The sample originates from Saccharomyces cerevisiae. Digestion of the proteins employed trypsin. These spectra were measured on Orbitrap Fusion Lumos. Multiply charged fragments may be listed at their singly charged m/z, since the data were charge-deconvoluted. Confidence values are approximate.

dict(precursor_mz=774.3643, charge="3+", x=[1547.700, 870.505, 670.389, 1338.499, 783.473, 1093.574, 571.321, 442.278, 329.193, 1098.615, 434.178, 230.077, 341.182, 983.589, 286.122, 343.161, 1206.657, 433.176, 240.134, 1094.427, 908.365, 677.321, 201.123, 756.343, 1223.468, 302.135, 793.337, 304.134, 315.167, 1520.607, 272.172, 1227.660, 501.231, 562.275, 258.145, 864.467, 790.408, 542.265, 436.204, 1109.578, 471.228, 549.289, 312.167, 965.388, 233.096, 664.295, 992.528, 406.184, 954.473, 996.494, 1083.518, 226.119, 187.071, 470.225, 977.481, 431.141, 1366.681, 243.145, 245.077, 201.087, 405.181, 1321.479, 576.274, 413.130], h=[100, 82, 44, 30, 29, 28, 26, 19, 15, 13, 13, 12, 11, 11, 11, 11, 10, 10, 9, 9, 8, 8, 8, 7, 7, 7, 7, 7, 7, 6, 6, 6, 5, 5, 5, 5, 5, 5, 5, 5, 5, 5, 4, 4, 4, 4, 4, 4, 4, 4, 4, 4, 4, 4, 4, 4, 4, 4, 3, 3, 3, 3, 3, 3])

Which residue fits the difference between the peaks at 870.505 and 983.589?
The residue matching the gap of 113.084 is leucine or isoleucine (L/I), residue mass 113.084.

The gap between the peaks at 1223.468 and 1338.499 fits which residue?
With a residue mass of 115.027, aspartate (D) matches the gap of 115.031.

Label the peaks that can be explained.
* 870.505 = y8
* 670.389 = y6
* 1338.499 = b11
* 783.473 = y7
* 571.321 = y5
* 442.278 = y4
* 329.193 = y3
* 1098.615 = y10
* 983.589 = y9
* 240.134 = KE-H2O internal
* 1094.427 = b9
* 908.365 = b7
* 201.123 = IS internal
* 1223.468 = b10
* 793.337 = b6
* 1520.607 = b13-H2O
* 272.172 = y2
* 1227.660 = y11
* 501.231 = b4
* 258.145 = KE internal
* 312.167 = y3-NH3
* 965.388 = b8
* 664.295 = b5
* 226.119 = b2-NH3
* 187.071 = GE internal
* 431.141 = EDGE internal
* 243.145 = b2
* 245.077 = ED internal
* 1321.479 = b11-NH3

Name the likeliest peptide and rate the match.
NKEEYEDGEEDISLVEIGPR - 99%

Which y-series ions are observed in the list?
y2, y3, y4, y5, y6, y7, y8, y9, y10 and y11.

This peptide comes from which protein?
Ribosome biogenesis protein BRX1 (BRX1, Q08235), residues 199 to 218.

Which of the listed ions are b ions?
b2, b4, b5, b6, b7, b8, b9, b10 and b11.